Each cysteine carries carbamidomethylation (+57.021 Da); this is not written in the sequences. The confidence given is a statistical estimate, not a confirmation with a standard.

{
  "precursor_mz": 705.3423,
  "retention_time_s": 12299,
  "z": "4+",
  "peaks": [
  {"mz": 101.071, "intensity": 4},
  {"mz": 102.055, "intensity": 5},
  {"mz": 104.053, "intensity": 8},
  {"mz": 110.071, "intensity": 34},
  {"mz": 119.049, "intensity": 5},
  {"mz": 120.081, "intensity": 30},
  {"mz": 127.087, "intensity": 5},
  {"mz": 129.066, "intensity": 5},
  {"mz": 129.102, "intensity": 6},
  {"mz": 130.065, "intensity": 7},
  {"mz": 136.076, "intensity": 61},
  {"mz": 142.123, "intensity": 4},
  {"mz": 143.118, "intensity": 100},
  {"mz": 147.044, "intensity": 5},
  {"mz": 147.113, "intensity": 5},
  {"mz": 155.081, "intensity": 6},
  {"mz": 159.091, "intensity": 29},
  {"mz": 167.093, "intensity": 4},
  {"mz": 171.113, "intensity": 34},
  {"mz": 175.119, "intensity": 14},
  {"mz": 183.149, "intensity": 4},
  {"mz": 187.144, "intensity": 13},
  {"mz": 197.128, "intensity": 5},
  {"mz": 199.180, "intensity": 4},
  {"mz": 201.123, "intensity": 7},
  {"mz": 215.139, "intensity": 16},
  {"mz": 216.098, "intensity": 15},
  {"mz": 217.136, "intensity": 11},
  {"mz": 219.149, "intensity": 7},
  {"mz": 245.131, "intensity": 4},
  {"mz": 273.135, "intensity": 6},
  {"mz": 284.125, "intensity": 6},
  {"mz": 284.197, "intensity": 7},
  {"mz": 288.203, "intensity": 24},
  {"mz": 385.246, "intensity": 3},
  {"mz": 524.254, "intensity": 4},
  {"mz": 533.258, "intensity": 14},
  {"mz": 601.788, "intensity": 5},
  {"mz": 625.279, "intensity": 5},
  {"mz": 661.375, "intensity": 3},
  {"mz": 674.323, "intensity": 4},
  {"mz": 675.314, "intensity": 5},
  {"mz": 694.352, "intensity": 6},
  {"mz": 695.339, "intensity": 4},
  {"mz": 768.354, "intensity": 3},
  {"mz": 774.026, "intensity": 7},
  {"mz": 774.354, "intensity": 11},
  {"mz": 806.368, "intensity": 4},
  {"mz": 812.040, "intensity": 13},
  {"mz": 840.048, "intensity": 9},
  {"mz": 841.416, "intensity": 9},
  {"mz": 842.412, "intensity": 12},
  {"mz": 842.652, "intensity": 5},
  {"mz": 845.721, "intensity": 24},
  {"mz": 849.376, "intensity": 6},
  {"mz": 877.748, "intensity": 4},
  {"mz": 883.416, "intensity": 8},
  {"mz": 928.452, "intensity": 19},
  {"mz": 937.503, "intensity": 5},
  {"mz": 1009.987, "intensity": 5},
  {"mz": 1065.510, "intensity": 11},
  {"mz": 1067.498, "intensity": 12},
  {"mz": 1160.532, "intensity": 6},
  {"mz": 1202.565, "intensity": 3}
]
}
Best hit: GIITNWDDMEKIWHHTFYNELR, fairly high
Modified residues: none; Formula: C129H184N34O36S; Precursor mass error: +2.4 ppm; Matched intensity: 68%; Observed mass: 2817.340 Da; Stretches of unproven order: G1-I2, D8-T16, Y18-E20
Explained peaks:
  143.118 a2
  136.076 Y immonium
  110.071 H immonium
  171.113 b2
  120.081 F immonium
  159.091 W immonium
  845.721 y19+++
  288.203 y2
  215.139 int. IT
  216.098 int. TN
  175.119 y1
  812.040 y18+++
  187.144 int. IT-CO
  1067.498 y16++
  774.354 y17+++ M+1
  841.416 y6
  883.416 y20+++
  104.053 M immonium
  284.197 b3
  774.026 y17+++
  694.352 y5
  1160.532 y17++
  1009.987 y15++
  102.055 E immonium
  197.128 int. IT-H2O
  385.246 b4

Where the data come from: The sample under study is from Homo sapiens. Sample conditions: material: prostate tissue (FFPE); method: Super-SILAC spike-in, Q Exactive; extract: whole cell protein extract, FASP, SAX fractionated. Peptides were fragmented with HCD.